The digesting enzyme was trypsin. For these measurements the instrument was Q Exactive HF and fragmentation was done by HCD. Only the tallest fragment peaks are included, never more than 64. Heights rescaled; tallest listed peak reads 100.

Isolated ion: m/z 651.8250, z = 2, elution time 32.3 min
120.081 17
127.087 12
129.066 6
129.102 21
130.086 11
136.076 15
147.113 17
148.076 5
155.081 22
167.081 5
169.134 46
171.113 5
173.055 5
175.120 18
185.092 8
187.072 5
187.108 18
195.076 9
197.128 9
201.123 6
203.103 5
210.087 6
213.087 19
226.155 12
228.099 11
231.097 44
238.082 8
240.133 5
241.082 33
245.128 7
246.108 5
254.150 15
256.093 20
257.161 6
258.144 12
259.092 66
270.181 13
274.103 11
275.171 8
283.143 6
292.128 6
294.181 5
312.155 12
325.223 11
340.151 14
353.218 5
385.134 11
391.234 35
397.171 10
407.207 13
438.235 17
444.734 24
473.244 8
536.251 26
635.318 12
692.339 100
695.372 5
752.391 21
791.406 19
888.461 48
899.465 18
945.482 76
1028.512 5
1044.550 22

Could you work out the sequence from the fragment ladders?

Since the precursor at m/z 651.8250 has charge 2+, its neutral mass is 1301.635 Da.

Start at 19.018 (water plus a proton) and follow the y series from the C-terminus:
y1 175.120: +156.102 = R
y3 407.207: +232.087 = possibly M + T
y4 536.251: +129.044 = E
y5 635.318: +99.067 = V
y6 692.339: +57.021 = G
y7 791.406: +99.067 = V
y8 888.461: +97.055 = P
y9 945.482: +57.021 = G
y10 1044.550: +99.068 = V
From the last y ion to the whole peptide (MH+): 258.09 = a gap consistent with E + E

Result: {258.09}VGPVGVE{232.087}R, incomplete where a mass is shown.

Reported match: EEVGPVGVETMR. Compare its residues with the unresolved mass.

- EE: calculated 258.085, observed 258.09
- TM: calculated 232.088, observed 232.087
Its calculated mass is 1301.629 Da, and the precursor gives 1301.635.

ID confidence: 0.90
Fragment matches: {"y6": 692.339, "y9": 945.482, "b2": 259.092, "y8": 888.461, "int. PV-CO": 169.134, "a2": 231.097, "b2-H2O": 241.082, "y4": 536.251, "y8^2": 444.734, "int. GP": 155.081, "y10": 1044.550, "y7": 791.406, "y1": 175.120, "int. VGP": 254.150, "b3-H2O": 340.151, "y3": 407.207, "y5": 635.318, "int. GP-CO": 127.087, "b4-H2O": 397.171, "int. PV": 197.128, "y9^2": 473.244, "int. VGPV": 353.218}